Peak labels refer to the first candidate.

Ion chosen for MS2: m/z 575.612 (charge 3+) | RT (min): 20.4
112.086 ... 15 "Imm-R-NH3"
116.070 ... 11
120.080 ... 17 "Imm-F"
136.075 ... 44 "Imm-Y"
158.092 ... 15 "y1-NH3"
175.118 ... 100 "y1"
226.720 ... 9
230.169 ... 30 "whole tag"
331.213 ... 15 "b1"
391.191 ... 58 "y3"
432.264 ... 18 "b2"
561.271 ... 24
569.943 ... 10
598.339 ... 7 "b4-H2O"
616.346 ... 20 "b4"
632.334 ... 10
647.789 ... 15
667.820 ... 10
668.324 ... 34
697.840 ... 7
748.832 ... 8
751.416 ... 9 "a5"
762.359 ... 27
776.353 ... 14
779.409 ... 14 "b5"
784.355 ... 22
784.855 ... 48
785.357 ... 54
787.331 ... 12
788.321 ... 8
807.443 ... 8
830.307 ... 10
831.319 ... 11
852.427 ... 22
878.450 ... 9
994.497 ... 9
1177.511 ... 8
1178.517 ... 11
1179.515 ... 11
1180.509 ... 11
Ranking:
* [+229.1629]-TTPSYVAFTDSER plus a sodium ion in place of a proton (+21.982 Da), site not determined	probable

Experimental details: The sample is from Arabidopsis thaliana. The sample: material: whole seedlings. Protein digestion was performed with trypsin. Instrument and fragmentation method: Q Exactive, HCD.